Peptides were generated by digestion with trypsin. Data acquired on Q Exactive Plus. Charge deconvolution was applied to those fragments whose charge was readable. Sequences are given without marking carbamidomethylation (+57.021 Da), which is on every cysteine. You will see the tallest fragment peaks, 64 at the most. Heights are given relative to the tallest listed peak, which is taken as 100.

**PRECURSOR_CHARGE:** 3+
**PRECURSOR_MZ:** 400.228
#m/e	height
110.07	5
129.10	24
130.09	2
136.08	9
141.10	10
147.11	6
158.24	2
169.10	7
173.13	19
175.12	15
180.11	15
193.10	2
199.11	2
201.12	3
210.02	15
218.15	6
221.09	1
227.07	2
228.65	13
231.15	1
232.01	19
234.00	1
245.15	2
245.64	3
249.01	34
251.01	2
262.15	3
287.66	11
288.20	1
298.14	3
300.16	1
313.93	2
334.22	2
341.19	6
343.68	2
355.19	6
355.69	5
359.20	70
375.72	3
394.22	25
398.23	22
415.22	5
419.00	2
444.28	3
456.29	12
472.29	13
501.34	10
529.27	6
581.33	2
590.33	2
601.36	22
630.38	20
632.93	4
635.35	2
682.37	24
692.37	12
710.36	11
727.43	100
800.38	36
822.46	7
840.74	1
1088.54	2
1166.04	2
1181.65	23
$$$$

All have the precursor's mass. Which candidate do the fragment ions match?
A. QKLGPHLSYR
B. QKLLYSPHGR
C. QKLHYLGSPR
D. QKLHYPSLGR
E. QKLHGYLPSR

E fits best.

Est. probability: 0.99
Peak assignments: [(359.20, "y3"), (394.22, "p-H2O+++"), (180.11, "y3++"), (175.12, "y1"), (472.29, "y4"), (692.37, "y6"), (710.36, "b6-NH3"), (136.08, "Y immonium"), (822.46, "b7-H2O"), (355.19, "b6-H2O++"), (341.19, "y3-H2O"), (110.07, "H immonium"), (355.69, "b6-NH3++"), (415.22, "y7++"), (262.15, "y2"), (245.64, "b4-NH3++"), (245.15, "b4-H2O++"), (635.35, "y5")]